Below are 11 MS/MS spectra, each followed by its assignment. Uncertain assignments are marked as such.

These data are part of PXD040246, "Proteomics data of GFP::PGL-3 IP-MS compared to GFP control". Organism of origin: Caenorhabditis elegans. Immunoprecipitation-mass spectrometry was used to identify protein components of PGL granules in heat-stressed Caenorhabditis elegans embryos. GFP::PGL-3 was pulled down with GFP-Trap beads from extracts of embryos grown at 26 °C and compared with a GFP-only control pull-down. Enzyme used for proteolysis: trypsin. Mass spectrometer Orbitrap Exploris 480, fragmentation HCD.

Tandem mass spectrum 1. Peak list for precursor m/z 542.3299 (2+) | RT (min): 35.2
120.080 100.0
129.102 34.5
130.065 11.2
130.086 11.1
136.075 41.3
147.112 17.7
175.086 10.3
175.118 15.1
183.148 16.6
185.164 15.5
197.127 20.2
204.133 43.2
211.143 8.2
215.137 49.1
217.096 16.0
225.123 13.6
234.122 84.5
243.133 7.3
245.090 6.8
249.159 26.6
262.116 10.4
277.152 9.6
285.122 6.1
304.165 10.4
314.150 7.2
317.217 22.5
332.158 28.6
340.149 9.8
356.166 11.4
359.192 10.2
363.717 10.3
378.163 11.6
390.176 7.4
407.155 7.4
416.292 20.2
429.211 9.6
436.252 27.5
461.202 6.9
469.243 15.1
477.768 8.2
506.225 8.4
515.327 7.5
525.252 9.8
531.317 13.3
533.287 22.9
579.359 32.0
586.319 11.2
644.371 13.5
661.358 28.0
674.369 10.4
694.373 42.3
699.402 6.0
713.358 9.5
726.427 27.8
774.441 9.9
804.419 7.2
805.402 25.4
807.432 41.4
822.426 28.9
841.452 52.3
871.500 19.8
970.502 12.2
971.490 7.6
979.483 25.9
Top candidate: LVPLANTSIR (more likely than not)
Observed mass: 1082.645 Da
Peak assignments:
| m/z | ion |
|---|---|
| 175.118 | y1 |
| 185.164 | a2 |
| 436.252 | y8++ |
| 661.358 | y6 |
| 774.441 | y7 |
| 871.500 | y8 |

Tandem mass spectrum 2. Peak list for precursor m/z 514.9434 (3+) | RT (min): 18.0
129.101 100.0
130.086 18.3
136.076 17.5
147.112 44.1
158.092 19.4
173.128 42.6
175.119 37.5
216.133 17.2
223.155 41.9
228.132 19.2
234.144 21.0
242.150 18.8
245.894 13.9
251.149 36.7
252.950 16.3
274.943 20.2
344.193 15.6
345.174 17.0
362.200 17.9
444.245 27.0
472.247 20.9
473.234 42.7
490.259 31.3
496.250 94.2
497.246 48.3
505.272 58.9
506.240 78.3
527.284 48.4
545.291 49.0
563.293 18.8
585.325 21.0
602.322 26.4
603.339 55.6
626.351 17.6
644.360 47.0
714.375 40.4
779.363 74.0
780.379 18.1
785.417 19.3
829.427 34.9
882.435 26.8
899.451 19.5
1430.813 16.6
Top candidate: not identified
Observed mass: 1541.808 Da

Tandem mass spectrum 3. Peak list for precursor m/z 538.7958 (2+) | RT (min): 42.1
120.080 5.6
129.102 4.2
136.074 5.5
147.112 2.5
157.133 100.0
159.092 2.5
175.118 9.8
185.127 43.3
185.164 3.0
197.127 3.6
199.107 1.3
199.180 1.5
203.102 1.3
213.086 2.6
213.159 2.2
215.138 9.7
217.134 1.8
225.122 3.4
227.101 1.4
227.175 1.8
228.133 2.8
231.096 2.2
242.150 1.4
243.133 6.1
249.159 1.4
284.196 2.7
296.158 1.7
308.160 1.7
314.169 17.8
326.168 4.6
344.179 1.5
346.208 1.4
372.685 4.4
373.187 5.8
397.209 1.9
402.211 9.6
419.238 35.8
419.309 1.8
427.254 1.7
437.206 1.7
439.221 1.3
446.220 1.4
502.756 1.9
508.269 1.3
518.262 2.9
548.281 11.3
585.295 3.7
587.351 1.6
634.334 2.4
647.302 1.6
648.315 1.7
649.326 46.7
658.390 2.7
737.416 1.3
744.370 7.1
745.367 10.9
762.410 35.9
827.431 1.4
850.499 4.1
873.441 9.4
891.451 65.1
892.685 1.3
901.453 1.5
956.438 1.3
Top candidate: unknown
Observed mass: 1075.577 Da

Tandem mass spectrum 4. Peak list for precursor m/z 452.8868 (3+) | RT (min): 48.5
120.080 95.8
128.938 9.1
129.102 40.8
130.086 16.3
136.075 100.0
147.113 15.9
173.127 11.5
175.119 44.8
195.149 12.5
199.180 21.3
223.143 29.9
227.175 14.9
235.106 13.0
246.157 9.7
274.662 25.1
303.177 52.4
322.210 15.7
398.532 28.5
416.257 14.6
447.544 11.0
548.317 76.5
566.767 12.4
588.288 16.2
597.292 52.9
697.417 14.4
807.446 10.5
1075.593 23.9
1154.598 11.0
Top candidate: no reliable match
Observed mass: 1355.639 Da

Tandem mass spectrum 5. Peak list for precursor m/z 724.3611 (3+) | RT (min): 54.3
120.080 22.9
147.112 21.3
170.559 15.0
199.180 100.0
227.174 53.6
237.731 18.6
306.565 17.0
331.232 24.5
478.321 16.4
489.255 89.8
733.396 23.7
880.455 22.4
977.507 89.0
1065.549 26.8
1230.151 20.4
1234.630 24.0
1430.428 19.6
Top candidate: IISEFSAANSSSPFEC[+57.0215]IALK (highly likely)
PTMs: carbamidomethylation on C16; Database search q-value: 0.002; Observed mass: 2170.061 Da; Order not fixed by the main ion series: S3-S12, F14-I17, A18-L19
Peak assignments:
| m/z | ion |
|---|---|
| 120.080 | imm F |
| 147.112 | y1 |
| 199.180 | a2 |
| 227.174 | b2 |
| 331.232 | y3 |
| 489.255 | y8++ |
| 880.455 | y7 |
| 977.507 | y8 |

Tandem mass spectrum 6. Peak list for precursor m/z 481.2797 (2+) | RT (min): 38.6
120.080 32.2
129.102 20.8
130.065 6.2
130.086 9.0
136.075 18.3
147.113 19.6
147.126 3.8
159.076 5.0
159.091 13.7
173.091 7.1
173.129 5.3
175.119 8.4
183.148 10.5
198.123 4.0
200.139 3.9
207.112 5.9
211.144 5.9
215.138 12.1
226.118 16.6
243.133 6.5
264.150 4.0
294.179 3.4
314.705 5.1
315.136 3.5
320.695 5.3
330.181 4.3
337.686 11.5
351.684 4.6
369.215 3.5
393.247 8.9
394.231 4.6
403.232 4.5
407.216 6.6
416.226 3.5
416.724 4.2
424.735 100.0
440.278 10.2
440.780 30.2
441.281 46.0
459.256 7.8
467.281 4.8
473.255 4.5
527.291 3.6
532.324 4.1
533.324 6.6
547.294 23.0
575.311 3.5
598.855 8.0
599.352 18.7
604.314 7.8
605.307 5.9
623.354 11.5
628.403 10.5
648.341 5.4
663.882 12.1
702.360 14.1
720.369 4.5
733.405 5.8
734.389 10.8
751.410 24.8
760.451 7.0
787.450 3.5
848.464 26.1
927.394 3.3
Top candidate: no confident match
Observed mass: 960.545 Da

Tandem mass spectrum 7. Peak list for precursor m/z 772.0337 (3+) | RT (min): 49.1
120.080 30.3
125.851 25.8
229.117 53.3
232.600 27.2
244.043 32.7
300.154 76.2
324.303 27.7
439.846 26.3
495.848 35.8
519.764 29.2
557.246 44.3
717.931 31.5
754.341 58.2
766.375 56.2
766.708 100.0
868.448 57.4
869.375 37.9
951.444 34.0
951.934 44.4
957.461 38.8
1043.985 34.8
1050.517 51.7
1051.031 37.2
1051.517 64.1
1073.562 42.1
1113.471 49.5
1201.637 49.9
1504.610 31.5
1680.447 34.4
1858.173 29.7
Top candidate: LDAIIDRFEQPFDGSSSGMTK (highly likely)
PTMs: none; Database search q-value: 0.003; Observed mass: 2313.079 Da; Order not fixed by the main ion series: L1-D2, I5-E9, P11-F12, G14-K21
Peak assignments:
| m/z | ion |
|---|---|
| 120.080 | imm F |
| 229.117 | b2 |
| 300.154 | b3 |
| 557.246 | y11++ |
| 754.341 | y8 |
| 766.375 | prec-NH3+++ |
| 766.708 | prec-NH3+++ isotope |
| 869.375 | y9 |
| 951.444 | y17++ |
| 1073.562 | b9 |
| 1113.471 | y11 |
| 1201.637 | b10 |

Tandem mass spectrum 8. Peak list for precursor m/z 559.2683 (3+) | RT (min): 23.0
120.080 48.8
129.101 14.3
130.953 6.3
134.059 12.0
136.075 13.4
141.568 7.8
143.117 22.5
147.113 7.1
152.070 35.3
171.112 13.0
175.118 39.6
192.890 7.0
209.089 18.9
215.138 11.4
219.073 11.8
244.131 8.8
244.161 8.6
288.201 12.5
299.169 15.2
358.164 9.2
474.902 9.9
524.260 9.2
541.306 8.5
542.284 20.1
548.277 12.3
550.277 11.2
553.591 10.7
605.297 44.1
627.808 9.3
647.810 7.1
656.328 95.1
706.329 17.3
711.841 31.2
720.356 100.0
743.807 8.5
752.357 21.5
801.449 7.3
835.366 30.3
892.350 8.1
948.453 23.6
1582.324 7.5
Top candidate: unidentified
Observed mass: 1674.783 Da

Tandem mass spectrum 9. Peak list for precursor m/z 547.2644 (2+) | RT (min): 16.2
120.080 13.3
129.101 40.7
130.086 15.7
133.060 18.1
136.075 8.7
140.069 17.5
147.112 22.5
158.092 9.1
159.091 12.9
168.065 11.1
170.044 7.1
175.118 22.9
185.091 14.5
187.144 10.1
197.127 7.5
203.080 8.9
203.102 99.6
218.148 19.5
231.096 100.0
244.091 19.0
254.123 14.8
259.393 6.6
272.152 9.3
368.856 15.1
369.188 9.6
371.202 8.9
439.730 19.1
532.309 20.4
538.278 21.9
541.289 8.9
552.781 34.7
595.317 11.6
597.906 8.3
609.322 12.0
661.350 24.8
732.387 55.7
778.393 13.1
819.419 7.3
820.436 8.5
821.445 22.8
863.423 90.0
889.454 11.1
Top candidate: TEMAENSALK (highly likely)
PTMs: none; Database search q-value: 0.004; Observed mass: 1092.514 Da; Order not fixed by the main ion series: T1-E2, N6-L9
Peak assignments:
| m/z | ion |
|---|---|
| 129.101 | y1-H2O |
| 130.086 | y1-NH3 |
| 147.112 | y1 |
| 203.102 | a2 |
| 231.096 | b2 |
| 244.091 | internal EN |
| 532.309 | y5 |
| 661.350 | y6 |
| 732.387 | y7 |
| 863.423 | y8 |

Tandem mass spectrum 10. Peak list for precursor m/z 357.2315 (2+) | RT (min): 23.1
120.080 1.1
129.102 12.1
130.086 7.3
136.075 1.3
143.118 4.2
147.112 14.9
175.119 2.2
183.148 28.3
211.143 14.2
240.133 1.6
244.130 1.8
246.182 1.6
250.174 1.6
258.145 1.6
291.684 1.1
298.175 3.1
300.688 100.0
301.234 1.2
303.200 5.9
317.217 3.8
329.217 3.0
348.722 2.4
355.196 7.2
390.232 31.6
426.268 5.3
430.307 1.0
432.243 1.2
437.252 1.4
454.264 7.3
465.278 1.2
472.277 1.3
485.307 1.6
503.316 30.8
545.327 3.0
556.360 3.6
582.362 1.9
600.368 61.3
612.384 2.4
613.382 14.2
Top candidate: LPISGVK (highly likely)
PTMs: none; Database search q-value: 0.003; Observed mass: 712.448 Da; Order not fixed by the main ion series: none
Peak assignments:
| m/z | ion |
|---|---|
| 129.102 | y1-H2O |
| 130.086 | y1-NH3 |
| 147.112 | y1 |
| 183.148 | a2 |
| 211.143 | b2 |
| 240.133 | internal ISG-H2O |
| 244.130 | internal SGV |
| 246.182 | y2 |
| 258.145 | internal ISG |
| 291.684 | y6-H2O++ |
| 298.175 | internal PIS |
| 300.688 | y6++ |
| 303.200 | y3 |
| 355.196 | internal PISG |
| 390.232 | y4 |
| 454.264 | internal PISGV |
| 485.307 | y5-H2O |
| 503.316 | y5 |
| 582.362 | y6-H2O |
| 600.368 | y6 |

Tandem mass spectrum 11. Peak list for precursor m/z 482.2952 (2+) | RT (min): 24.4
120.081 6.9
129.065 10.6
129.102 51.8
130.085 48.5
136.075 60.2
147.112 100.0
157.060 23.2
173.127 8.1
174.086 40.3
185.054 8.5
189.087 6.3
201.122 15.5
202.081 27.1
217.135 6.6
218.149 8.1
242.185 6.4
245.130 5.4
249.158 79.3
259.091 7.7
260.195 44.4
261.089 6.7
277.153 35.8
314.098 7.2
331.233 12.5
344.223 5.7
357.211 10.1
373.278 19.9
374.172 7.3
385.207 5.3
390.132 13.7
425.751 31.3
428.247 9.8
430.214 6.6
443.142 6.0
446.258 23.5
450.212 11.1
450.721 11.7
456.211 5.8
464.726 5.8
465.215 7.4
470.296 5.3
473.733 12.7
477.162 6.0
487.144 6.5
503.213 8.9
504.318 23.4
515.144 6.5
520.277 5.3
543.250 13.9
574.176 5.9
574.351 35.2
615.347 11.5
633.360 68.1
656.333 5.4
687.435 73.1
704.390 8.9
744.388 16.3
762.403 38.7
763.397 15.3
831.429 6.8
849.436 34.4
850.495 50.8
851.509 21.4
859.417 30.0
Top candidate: IYIKDIAK (almost certain)
PTMs: none; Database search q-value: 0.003; Observed mass: 962.576 Da; Order not fixed by the main ion series: none
Peak assignments:
| m/z | ion |
|---|---|
| 129.102 | y1-H2O |
| 130.085 | y1-NH3 |
| 136.075 | imm Y |
| 147.112 | y1 |
| 201.122 | y2-NH3 |
| 218.149 | y2 |
| 242.185 | internal IK |
| 249.158 | a2 |
| 277.153 | b2 |
| 331.233 | y3 |
| 344.223 | y6++ |
| 357.211 | internal IKD |
| 425.751 | y7++ |
| 428.247 | y4-H2O |
| 446.258 | y4 |
| 470.296 | internal IKDI |
| 520.277 | internal YIKD |
| 574.351 | y5 |
| 615.347 | b5-H2O |
| 633.360 | b5 |
| 687.435 | y6 |
| 850.495 | y7 |